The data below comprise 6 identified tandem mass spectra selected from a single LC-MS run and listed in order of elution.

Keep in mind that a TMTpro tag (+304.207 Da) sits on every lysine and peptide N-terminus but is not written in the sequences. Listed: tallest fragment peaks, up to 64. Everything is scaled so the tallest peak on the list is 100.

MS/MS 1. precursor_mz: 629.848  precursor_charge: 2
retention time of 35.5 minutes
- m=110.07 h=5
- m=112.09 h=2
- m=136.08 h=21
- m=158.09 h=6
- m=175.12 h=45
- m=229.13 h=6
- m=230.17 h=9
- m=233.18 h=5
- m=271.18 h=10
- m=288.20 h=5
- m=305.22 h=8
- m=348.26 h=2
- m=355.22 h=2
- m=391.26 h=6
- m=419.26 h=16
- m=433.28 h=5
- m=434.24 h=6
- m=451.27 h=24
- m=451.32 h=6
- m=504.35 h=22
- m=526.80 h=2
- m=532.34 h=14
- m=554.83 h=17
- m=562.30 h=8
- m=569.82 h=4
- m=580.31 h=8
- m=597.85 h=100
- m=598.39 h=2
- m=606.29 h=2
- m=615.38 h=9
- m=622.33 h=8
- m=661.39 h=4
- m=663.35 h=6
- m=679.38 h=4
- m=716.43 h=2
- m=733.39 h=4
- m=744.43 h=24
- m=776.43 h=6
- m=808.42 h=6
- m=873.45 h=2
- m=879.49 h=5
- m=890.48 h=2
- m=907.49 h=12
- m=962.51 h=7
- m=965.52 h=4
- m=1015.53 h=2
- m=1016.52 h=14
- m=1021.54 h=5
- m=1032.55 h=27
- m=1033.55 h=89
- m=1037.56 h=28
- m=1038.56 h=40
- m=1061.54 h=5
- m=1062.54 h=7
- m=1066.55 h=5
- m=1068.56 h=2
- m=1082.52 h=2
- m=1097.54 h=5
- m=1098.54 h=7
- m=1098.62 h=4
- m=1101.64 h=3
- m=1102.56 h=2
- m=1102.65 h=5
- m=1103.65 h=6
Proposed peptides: {"NIM[+15.9949]EYLR": "99%"}
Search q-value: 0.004
Protein: Fibrinogen alpha chain (Fga, E9PV24)
Protein's organism: Mus musculus
Peak labels:
- m=110.07 h=5 "none"
- m=112.09 h=2 "immonium R-NH3"
- m=136.08 h=21 "immonium Y"
- m=158.09 h=6 "y1-NH3"
- m=175.12 h=45 "y1"
- m=229.13 h=6 "none"
- m=230.17 h=9 "none"
- m=233.18 h=5 "none"
- m=271.18 h=10 "y2-NH3"
- m=288.20 h=5 "y2"
- m=305.22 h=8 "intact tag"
- m=348.26 h=2 "none"
- m=355.22 h=2 "none"
- m=391.26 h=6 "a1"
- m=419.26 h=16 "b1"
- m=433.28 h=5 "none"
- m=434.24 h=6 "y3-NH3"
- m=451.27 h=24 "y3"
- m=451.32 h=6 "none"
- m=504.35 h=22 "a2"
- m=526.80 h=2 "none"
- m=532.34 h=14 "b2"
- m=554.83 h=17 "none"
- m=562.30 h=8 "y4-H2O"
- m=569.82 h=4 "none"
- m=580.31 h=8 "y4"
- m=597.85 h=100 "parent-CH4SO++"
- m=598.39 h=2 "none"
- m=606.29 h=2 "none"
- m=615.38 h=9 "b3-CH4SO"
- m=622.33 h=8 "none"
- m=661.39 h=4 "none"
- m=663.35 h=6 "y5-CH4SO"
- m=679.38 h=4 "b3"
- m=716.43 h=2 "none"
- m=733.39 h=4 "none"
- m=744.43 h=24 "b4-CH4SO"
- m=776.43 h=6 "y6-CH4SO"
- m=808.42 h=6 "b4"
- m=873.45 h=2 "none"
- m=879.49 h=5 "none"
- m=890.48 h=2 "none"
- m=907.49 h=12 "b5-CH4SO"
- m=962.51 h=7 "none"
- m=965.52 h=4 "none"
- m=1015.53 h=2 "none"
- m=1016.52 h=14 "none"
- m=1021.54 h=5 "none"
- m=1032.55 h=27 "none"
- m=1033.55 h=89 "none"
- m=1037.56 h=28 "none"
- m=1038.56 h=40 "none"
- m=1061.54 h=5 "none"
- m=1062.54 h=7 "none"
- m=1066.55 h=5 "b6-H2O"
- m=1068.56 h=2 "none"
- m=1082.52 h=2 "none"
- m=1097.54 h=5 "none"
- m=1098.54 h=7 "none"
- m=1098.62 h=4 "none"
- m=1101.64 h=3 "none"
- m=1102.56 h=2 "none"
- m=1102.65 h=5 "none"
- m=1103.65 h=6 "none"

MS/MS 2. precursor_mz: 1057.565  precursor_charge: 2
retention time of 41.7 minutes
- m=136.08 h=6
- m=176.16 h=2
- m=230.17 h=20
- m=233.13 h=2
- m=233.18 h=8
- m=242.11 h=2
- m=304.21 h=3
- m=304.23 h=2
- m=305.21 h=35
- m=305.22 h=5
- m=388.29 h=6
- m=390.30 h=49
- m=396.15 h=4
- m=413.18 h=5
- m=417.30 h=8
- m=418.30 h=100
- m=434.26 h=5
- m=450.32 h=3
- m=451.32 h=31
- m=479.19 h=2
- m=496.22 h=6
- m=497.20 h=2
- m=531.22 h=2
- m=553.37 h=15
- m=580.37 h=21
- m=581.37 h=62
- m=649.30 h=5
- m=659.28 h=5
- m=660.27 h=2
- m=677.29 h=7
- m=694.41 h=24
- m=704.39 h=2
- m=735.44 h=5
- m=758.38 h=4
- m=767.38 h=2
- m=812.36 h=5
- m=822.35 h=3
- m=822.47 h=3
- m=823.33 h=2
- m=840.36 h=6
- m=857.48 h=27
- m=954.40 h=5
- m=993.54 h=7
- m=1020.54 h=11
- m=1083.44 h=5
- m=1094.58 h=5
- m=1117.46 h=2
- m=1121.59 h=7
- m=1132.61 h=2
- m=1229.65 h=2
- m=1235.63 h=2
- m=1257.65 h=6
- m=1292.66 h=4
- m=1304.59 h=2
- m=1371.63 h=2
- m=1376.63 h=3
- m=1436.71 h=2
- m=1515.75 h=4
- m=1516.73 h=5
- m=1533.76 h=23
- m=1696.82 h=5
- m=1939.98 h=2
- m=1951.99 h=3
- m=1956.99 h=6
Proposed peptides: {"IYPGSGNTYYNEK": "99%"}
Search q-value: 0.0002
Peak labels:
- m=136.08 h=6 "immonium Y"
- m=176.16 h=2 "none"
- m=230.17 h=20 "none"
- m=233.13 h=2 "none"
- m=233.18 h=8 "none"
- m=242.11 h=2 "int PGS"
- m=304.21 h=3 "none"
- m=304.23 h=2 "none"
- m=305.21 h=35 "intact tag"
- m=305.22 h=5 "none"
- m=388.29 h=6 "none"
- m=390.30 h=49 "a1"
- m=396.15 h=4 "none"
- m=413.18 h=5 "int PGSGN"
- m=417.30 h=8 "none"
- m=418.30 h=100 "b1"
- m=434.26 h=5 "none"
- m=450.32 h=3 "none"
- m=451.32 h=31 "y1"
- m=479.19 h=2 "none"
- m=496.22 h=6 "none"
- m=497.20 h=2 "none"
- m=531.22 h=2 "none"
- m=553.37 h=15 "a2"
- m=580.37 h=21 "y2"
- m=581.37 h=62 "b2"
- m=649.30 h=5 "none"
- m=659.28 h=5 "none"
- m=660.27 h=2 "none"
- m=677.29 h=7 "none"
- m=694.41 h=24 "y3"
- m=704.39 h=2 "none"
- m=735.44 h=5 "b4"
- m=758.38 h=4 "y11-H2O++"
- m=767.38 h=2 "y11++"
- m=812.36 h=5 "none"
- m=822.35 h=3 "none"
- m=822.47 h=3 "b5"
- m=823.33 h=2 "none"
- m=840.36 h=6 "none"
- m=857.48 h=27 "y4"
- m=954.40 h=5 "none"
- m=993.54 h=7 "b7"
- m=1020.54 h=11 "y5"
- m=1083.44 h=5 "none"
- m=1094.58 h=5 "b8"
- m=1117.46 h=2 "none"
- m=1121.59 h=7 "y6"
- m=1132.61 h=2 "none"
- m=1229.65 h=2 "a9"
- m=1235.63 h=2 "y7"
- m=1257.65 h=6 "b9"
- m=1292.66 h=4 "y8"
- m=1304.59 h=2 "none"
- m=1371.63 h=2 "none"
- m=1376.63 h=3 "none"
- m=1436.71 h=2 "y10"
- m=1515.75 h=4 "y11-H2O"
- m=1516.73 h=5 "none"
- m=1533.76 h=23 "y11"
- m=1696.82 h=5 "y12"
- m=1939.98 h=2 "none"
- m=1951.99 h=3 "none"
- m=1956.99 h=6 "none"

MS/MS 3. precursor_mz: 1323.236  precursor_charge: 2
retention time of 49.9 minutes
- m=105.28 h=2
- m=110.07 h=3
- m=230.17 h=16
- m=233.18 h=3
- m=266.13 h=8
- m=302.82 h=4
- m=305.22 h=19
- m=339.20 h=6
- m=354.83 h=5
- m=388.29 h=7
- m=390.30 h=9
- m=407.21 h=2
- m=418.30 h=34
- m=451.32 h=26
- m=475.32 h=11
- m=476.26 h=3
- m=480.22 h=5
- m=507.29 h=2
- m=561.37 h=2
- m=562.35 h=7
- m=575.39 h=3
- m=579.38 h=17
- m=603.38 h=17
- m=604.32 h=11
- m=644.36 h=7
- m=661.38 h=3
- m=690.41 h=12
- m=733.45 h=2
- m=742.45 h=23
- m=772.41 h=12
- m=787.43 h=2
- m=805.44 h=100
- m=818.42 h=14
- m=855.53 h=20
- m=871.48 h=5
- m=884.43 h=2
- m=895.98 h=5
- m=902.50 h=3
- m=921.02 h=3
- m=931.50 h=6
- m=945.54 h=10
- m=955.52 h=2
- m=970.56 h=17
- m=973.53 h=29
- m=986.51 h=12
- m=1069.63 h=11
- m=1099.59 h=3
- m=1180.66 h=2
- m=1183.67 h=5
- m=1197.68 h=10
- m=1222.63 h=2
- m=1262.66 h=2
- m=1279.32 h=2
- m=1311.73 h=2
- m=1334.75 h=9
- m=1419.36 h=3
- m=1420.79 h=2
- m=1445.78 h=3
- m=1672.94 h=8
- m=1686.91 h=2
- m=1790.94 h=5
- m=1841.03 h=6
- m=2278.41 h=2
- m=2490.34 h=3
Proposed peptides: {"LGQSDPAPLQHQVDIYQK": "99%"}
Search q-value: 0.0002
Peak labels:
- m=105.28 h=2 "none"
- m=110.07 h=3 "immonium H"
- m=230.17 h=16 "none"
- m=233.18 h=3 "none"
- m=266.13 h=8 "int QH"
- m=302.82 h=4 "none"
- m=305.22 h=19 "intact tag"
- m=339.20 h=6 "int PLQ"
- m=354.83 h=5 "none"
- m=388.29 h=7 "none"
- m=390.30 h=9 "a1"
- m=407.21 h=2 "none"
- m=418.30 h=34 "b1"
- m=451.32 h=26 "y1"
- m=475.32 h=11 "b2"
- m=476.26 h=3 "int PLQH"
- m=480.22 h=5 "int HQVD"
- m=507.29 h=2 "int PAPLQ"
- m=561.37 h=2 "y2-H2O"
- m=562.35 h=7 "y2-NH3"
- m=575.39 h=3 "a3"
- m=579.38 h=17 "y2"
- m=603.38 h=17 "b3"
- m=604.32 h=11 "int PLQHQ"
- m=644.36 h=7 "int PAPLQH"
- m=661.38 h=3 "none"
- m=690.41 h=12 "b4"
- m=733.45 h=2 "none"
- m=742.45 h=23 "y3"
- m=772.41 h=12 "none"
- m=787.43 h=2 "b5-H2O"
- m=805.44 h=100 "b5"
- m=818.42 h=14 "none"
- m=855.53 h=20 "y4"
- m=871.48 h=5 "none"
- m=884.43 h=2 "none"
- m=895.98 h=5 "b14++"
- m=902.50 h=3 "b6"
- m=921.02 h=3 "y13++"
- m=931.50 h=6 "none"
- m=945.54 h=10 "a7"
- m=955.52 h=2 "b7-H2O"
- m=970.56 h=17 "y5"
- m=973.53 h=29 "b7"
- m=986.51 h=12 "none"
- m=1069.63 h=11 "y6"
- m=1099.59 h=3 "none"
- m=1180.66 h=2 "y7-NH3"
- m=1183.67 h=5 "b9"
- m=1197.68 h=10 "y7"
- m=1222.63 h=2 "none"
- m=1262.66 h=2 "none"
- m=1279.32 h=2 "none"
- m=1311.73 h=2 "b10"
- m=1334.75 h=9 "y8"
- m=1419.36 h=3 "none"
- m=1420.79 h=2 "none"
- m=1445.78 h=3 "y9-NH3"
- m=1672.94 h=8 "y11"
- m=1686.91 h=2 "none"
- m=1790.94 h=5 "b14"
- m=1841.03 h=6 "y13"
- m=2278.41 h=2 "none"
- m=2490.34 h=3 "none"

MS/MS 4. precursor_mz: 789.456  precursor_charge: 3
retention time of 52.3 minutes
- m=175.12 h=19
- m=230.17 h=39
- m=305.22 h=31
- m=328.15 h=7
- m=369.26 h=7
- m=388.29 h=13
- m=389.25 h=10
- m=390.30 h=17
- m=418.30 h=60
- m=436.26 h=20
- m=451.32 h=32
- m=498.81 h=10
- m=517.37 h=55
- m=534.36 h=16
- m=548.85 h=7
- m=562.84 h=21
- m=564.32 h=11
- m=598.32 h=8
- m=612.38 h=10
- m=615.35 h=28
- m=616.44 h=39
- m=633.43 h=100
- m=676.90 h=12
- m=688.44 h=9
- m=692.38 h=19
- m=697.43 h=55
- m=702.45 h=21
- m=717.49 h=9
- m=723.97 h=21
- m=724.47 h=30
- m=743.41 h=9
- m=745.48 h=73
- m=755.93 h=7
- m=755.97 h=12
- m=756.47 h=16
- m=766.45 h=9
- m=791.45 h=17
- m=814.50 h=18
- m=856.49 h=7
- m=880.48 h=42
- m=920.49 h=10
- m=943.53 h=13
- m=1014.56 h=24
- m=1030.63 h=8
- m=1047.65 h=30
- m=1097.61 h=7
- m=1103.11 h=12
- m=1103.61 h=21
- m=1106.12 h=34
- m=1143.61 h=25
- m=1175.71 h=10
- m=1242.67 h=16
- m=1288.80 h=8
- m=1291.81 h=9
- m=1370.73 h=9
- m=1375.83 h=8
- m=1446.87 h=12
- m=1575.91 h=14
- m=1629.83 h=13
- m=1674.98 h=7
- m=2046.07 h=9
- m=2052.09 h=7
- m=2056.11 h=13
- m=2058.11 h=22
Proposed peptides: {"MQQVEASLQPETLRK": "99%"}
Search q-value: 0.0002
Peak labels:
- m=175.12 h=19 "none"
- m=230.17 h=39 "none"
- m=305.22 h=31 "intact tag"
- m=328.15 h=7 "none"
- m=369.26 h=7 "none"
- m=388.29 h=13 "none"
- m=389.25 h=10 "none"
- m=390.30 h=17 "none"
- m=418.30 h=60 "none"
- m=436.26 h=20 "b1"
- m=451.32 h=32 "y1"
- m=498.81 h=10 "none"
- m=517.37 h=55 "none"
- m=534.36 h=16 "none"
- m=548.85 h=7 "none"
- m=562.84 h=21 "none"
- m=564.32 h=11 "b2"
- m=598.32 h=8 "none"
- m=612.38 h=10 "none"
- m=615.35 h=28 "none"
- m=616.44 h=39 "none"
- m=633.43 h=100 "none"
- m=676.90 h=12 "none"
- m=688.44 h=9 "none"
- m=692.38 h=19 "b3"
- m=697.43 h=55 "none"
- m=702.45 h=21 "none"
- m=717.49 h=9 "none"
- m=723.97 h=21 "none"
- m=724.47 h=30 "none"
- m=743.41 h=9 "none"
- m=745.48 h=73 "none"
- m=755.93 h=7 "none"
- m=755.97 h=12 "none"
- m=756.47 h=16 "none"
- m=766.45 h=9 "none"
- m=791.45 h=17 "b4"
- m=814.50 h=18 "none"
- m=856.49 h=7 "none"
- m=880.48 h=42 "none"
- m=920.49 h=10 "b5"
- m=943.53 h=13 "none"
- m=1014.56 h=24 "none"
- m=1030.63 h=8 "y6-NH3"
- m=1047.65 h=30 "y6"
- m=1097.61 h=7 "none"
- m=1103.11 h=12 "none"
- m=1103.61 h=21 "none"
- m=1106.12 h=34 "none"
- m=1143.61 h=25 "none"
- m=1175.71 h=10 "y7"
- m=1242.67 h=16 "none"
- m=1288.80 h=8 "y8"
- m=1291.81 h=9 "none"
- m=1370.73 h=9 "none"
- m=1375.83 h=8 "y9"
- m=1446.87 h=12 "y10"
- m=1575.91 h=14 "y11"
- m=1629.83 h=13 "b12-NH3"
- m=1674.98 h=7 "y12"
- m=2046.07 h=9 "none"
- m=2052.09 h=7 "none"
- m=2056.11 h=13 "none"
- m=2058.11 h=22 "none"

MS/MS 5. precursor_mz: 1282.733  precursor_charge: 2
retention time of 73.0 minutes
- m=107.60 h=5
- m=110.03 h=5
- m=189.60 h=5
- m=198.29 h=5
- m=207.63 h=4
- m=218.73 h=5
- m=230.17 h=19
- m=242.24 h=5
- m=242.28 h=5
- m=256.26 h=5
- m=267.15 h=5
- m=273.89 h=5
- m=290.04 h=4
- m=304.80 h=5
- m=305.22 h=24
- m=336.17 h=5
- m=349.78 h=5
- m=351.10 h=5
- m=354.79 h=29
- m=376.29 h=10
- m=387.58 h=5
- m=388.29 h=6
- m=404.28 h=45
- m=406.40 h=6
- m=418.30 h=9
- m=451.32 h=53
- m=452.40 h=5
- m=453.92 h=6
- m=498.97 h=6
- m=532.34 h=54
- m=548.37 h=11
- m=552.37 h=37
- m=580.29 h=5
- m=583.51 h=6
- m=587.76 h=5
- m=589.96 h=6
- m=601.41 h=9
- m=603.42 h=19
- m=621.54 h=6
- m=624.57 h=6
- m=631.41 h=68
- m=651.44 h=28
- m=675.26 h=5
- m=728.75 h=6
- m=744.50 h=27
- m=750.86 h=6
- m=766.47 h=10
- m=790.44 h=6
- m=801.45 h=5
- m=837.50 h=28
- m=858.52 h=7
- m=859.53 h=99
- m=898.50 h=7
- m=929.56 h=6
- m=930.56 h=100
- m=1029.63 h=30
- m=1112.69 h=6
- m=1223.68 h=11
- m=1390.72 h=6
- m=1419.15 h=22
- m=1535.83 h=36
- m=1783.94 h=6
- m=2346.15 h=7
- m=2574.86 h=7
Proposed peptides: {"VQVLDAVPTNGLTDADVTK": "99%"}
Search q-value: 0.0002
Protein: 1-acyl-sn-glycerol-3-phosphate acyltransferase beta (Agpat2, Q8K3K7)
Protein's organism: Mus musculus
Peak labels:
- m=107.60 h=5 "none"
- m=110.03 h=5 "none"
- m=189.60 h=5 "none"
- m=198.29 h=5 "none"
- m=207.63 h=4 "none"
- m=218.73 h=5 "none"
- m=230.17 h=19 "none"
- m=242.24 h=5 "none"
- m=242.28 h=5 "none"
- m=256.26 h=5 "none"
- m=267.15 h=5 "none"
- m=273.89 h=5 "none"
- m=290.04 h=4 "none"
- m=304.80 h=5 "none"
- m=305.22 h=24 "intact tag"
- m=336.17 h=5 "none"
- m=349.78 h=5 "none"
- m=351.10 h=5 "none"
- m=354.79 h=29 "none"
- m=376.29 h=10 "a1"
- m=387.58 h=5 "none"
- m=388.29 h=6 "none"
- m=404.28 h=45 "b1"
- m=406.40 h=6 "none"
- m=418.30 h=9 "none"
- m=451.32 h=53 "y1"
- m=452.40 h=5 "none"
- m=453.92 h=6 "none"
- m=498.97 h=6 "none"
- m=532.34 h=54 "b2"
- m=548.37 h=11 "none"
- m=552.37 h=37 "y2"
- m=580.29 h=5 "none"
- m=583.51 h=6 "none"
- m=587.76 h=5 "none"
- m=589.96 h=6 "none"
- m=601.41 h=9 "none"
- m=603.42 h=19 "a3"
- m=621.54 h=6 "none"
- m=624.57 h=6 "none"
- m=631.41 h=68 "b3"
- m=651.44 h=28 "y3"
- m=675.26 h=5 "none"
- m=728.75 h=6 "none"
- m=744.50 h=27 "b4"
- m=750.86 h=6 "none"
- m=766.47 h=10 "y4"
- m=790.44 h=6 "none"
- m=801.45 h=5 "none"
- m=837.50 h=28 "y5"
- m=858.52 h=7 "none"
- m=859.53 h=99 "b5"
- m=898.50 h=7 "none"
- m=929.56 h=6 "none"
- m=930.56 h=100 "b6"
- m=1029.63 h=30 "b7"
- m=1112.69 h=6 "none"
- m=1223.68 h=11 "y9"
- m=1390.72 h=6 "none"
- m=1419.15 h=22 "none"
- m=1535.83 h=36 "y12"
- m=1783.94 h=6 "none"
- m=2346.15 h=7 "none"
- m=2574.86 h=7 "none"

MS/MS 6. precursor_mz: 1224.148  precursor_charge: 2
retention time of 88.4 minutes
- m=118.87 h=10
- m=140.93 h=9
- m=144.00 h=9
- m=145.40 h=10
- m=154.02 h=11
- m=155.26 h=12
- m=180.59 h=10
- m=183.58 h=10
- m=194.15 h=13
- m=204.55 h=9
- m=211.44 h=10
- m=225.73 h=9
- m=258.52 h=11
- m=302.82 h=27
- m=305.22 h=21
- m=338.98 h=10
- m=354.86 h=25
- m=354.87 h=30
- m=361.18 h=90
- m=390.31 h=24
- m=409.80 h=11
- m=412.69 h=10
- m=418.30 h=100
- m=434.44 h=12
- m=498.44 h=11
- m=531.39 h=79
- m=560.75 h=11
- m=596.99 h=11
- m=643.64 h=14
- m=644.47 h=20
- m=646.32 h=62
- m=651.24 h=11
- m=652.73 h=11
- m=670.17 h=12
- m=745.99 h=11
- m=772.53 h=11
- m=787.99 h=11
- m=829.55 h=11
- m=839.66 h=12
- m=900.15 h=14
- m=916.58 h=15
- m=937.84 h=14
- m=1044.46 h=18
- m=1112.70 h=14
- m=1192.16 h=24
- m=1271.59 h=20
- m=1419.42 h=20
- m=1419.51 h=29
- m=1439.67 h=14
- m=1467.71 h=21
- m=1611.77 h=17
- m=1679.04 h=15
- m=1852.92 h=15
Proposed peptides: {"IILQGSPVVQM[+15.9949]AEDAVDGER": "90%"}
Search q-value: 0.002
Protein: Complement C3 (C3, P01027)
Protein's organism: Mus musculus
Peak labels:
- m=118.87 h=10 "none"
- m=140.93 h=9 "none"
- m=144.00 h=9 "none"
- m=145.40 h=10 "none"
- m=154.02 h=11 "none"
- m=155.26 h=12 "none"
- m=180.59 h=10 "none"
- m=183.58 h=10 "none"
- m=194.15 h=13 "none"
- m=204.55 h=9 "none"
- m=211.44 h=10 "none"
- m=225.73 h=9 "none"
- m=258.52 h=11 "none"
- m=302.82 h=27 "none"
- m=305.22 h=21 "intact tag"
- m=338.98 h=10 "none"
- m=354.86 h=25 "none"
- m=354.87 h=30 "none"
- m=361.18 h=90 "y3"
- m=390.31 h=24 "a1"
- m=409.80 h=11 "none"
- m=412.69 h=10 "none"
- m=418.30 h=100 "b1"
- m=434.44 h=12 "none"
- m=498.44 h=11 "none"
- m=531.39 h=79 "b2"
- m=560.75 h=11 "none"
- m=596.99 h=11 "none"
- m=643.64 h=14 "none"
- m=644.47 h=20 "b3"
- m=646.32 h=62 "y6"
- m=651.24 h=11 "none"
- m=652.73 h=11 "none"
- m=670.17 h=12 "none"
- m=745.99 h=11 "none"
- m=772.53 h=11 "b4"
- m=787.99 h=11 "none"
- m=829.55 h=11 "b5"
- m=839.66 h=12 "none"
- m=900.15 h=14 "none"
- m=916.58 h=15 "b6"
- m=937.84 h=14 "none"
- m=1044.46 h=18 "y10-CH4SO"
- m=1112.70 h=14 "b8"
- m=1192.16 h=24 "parent-CH4SO++"
- m=1271.59 h=20 "y12-CH4SO"
- m=1419.42 h=20 "none"
- m=1419.51 h=29 "none"
- m=1439.67 h=14 "none"
- m=1467.71 h=21 "y14-CH4SO"
- m=1611.77 h=17 "y16-CH4SO"
- m=1679.04 h=15 "none"
- m=1852.92 h=15 "y18-CH4SO"

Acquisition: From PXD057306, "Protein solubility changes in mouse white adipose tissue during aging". Organism: Mus musculus. The study examines how protein solubility (the insoluble proteome) changes in mouse white adipose tissue with aging. Soluble and insoluble tissue fractions were labeled with 18-plex TMT, pooled into one mix, and analyzed as a series of basic pH reverse phase fractions. The sample: run type: fraction series; material: white adipose tissue; fraction: basic pH reverse phase fraction 34. The protease used was trypsin. Acquired on Q Exactive HF with HCD.